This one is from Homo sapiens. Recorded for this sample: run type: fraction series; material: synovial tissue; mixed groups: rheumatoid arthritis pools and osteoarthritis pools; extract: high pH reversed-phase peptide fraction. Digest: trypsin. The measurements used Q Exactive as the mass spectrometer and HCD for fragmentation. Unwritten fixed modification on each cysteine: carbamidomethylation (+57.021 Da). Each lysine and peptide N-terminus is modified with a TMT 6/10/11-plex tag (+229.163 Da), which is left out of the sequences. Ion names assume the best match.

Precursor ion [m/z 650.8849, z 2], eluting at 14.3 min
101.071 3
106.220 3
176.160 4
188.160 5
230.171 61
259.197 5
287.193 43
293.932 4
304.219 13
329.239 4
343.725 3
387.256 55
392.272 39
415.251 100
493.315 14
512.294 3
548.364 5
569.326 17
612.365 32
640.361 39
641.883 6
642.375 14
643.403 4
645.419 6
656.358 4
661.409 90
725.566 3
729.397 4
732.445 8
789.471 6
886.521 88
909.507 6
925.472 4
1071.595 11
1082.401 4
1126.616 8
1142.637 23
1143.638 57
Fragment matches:
415.25,b_2
661.41,y_4
886.52,y_7
230.17,cleaved tag
387.26,a_2
287.19,b_1
640.36,b_5
612.37,a_5
569.33,b_4
642.38,prec-NH3++
732.45,y_5
641.88,prec-H2O++
789.47,y_6
259.20,a_1
643.40,y_4-H2O
101.07,imm Q
Candidate: GQPGAVGEK [99%]
PTMs: only the fixed ones | Chemical formula: C51[13C]8H99N13[15N]2O17 | Calculated monoisotopic mass: 1299.7552 Da | Precursor mass error: +0.0 ppm | Explained intensity: 72% | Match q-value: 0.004 | Organism: Homo sapiens | Cleavage: one end was not made by the enzyme